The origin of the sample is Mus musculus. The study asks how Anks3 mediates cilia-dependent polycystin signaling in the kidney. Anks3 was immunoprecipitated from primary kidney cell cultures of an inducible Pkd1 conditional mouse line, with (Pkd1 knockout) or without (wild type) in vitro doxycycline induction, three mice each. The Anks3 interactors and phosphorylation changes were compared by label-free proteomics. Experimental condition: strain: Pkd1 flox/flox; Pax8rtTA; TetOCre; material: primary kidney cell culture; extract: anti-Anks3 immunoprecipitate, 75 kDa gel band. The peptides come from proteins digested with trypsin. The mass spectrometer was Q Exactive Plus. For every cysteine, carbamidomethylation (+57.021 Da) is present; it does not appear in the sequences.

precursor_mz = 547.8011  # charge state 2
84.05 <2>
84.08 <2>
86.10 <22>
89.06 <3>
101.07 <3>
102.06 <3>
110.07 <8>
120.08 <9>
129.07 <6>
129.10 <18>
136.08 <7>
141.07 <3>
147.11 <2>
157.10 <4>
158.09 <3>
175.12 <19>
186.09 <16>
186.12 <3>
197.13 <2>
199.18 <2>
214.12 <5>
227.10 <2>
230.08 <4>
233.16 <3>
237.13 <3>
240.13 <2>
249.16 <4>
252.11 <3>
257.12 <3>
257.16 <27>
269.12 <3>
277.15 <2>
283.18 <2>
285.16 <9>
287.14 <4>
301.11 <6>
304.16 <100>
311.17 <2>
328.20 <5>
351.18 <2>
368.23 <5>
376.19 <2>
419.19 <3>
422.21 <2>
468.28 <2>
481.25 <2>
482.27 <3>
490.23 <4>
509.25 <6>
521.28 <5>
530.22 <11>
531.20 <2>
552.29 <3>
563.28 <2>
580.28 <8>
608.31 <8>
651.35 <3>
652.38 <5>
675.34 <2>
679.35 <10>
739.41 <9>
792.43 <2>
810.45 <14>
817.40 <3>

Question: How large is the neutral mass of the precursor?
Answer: 1093.588 Da, calculated as (m/z − 1.00728) × 2.

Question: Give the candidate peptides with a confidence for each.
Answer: AGGVASGLNHVL
ID confidence: almost certain

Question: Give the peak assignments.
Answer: 86.10 = imm L/I, 101.07 = a2, 110.07 = imm H, 129.07 = b2, 158.09 = a3, 186.09 = b3, 214.12 = int. GGV, 257.16 = a4, 285.16 = b4, 351.18 = int. NHV, 368.23 = y3, 422.21 = int. GLNH, 482.27 = y4, 652.38 = y6, 739.41 = y7, 792.43 = y8-H2O, 810.45 = y8

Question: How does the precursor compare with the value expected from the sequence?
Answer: A theoretical m/z of 547.8013 puts the error at -0.3 ppm.

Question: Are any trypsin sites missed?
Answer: No, none.

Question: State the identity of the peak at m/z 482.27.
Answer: Identity of m/z 482.27: y4 - the last 4 residues (NHVL), charge 1+.

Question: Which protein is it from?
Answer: Scinderin (Scin, Q60604), residues 119 to 130.